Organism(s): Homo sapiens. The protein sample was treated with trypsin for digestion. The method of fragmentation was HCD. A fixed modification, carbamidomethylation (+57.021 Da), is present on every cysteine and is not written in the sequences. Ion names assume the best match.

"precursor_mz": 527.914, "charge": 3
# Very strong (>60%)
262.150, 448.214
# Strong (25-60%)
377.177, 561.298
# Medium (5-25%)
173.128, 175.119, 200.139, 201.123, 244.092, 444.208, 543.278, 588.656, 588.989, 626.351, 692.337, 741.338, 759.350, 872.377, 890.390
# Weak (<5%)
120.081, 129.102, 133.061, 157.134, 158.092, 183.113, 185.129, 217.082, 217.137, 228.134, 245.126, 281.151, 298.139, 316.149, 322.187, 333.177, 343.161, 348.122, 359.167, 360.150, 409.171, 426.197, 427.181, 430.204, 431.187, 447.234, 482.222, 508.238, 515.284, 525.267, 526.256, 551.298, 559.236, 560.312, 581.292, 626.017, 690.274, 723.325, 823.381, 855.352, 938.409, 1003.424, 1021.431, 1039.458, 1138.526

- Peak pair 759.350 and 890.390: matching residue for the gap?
  Subtraction gives 131.040, which matches the residue mass of methionine (M) (131.040).

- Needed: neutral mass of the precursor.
  Mass (neutral) 1580.720 Da, computed as (m/z − 1.00728) × 3.

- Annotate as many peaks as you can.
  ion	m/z
y1 +R	175.119
y2 +S	262.150
y3 +N[+0.9840]	377.177
y4 +A	448.214
y5 +I	561.298
y5^2	281.151
y6 +M	692.337
y7 +M	823.381
y8 +D	938.409
y9 +T	1039.458
y10 +V	1138.526
b2 +SL	201.123
b3 +D	316.149
b4 +Q	444.208
b5 +V	543.278
b7 +TD	759.350
b8 +M	890.390
b9 +M	1021.431
y1-17	158.092
y2-17	245.126
y3-18	359.167
y3-17	360.150
y4-18	430.204
y4-17	431.187
b2-18	183.113
b3-18	298.139
b4-18	426.197
b4-17	427.181
b5-18	525.267
b7-18	741.338
b8-18	872.377
b9-18	1003.424
a2	173.128
a5	515.284
int IA-28	157.134
int IA	185.129
int QV-28	200.139
int TD	217.082
int QV	228.134
int DQ	244.092
int DQV	343.161
int TDM	348.122

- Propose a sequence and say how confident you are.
  SLDQVTDMMIAN[+0.9840]SR (0.99)

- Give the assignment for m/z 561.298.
  The peak at m/z 561.298 comes from y5, that is, the last 5 residues (IANSR), charge 1+.

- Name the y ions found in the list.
  y1, y2, y3, y4, y5, y6, y7, y8, y9 and y10.

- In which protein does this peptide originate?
  Partitioning defective 6 homolog beta (PARD6B, Q9BYG5), residues 227 to 240.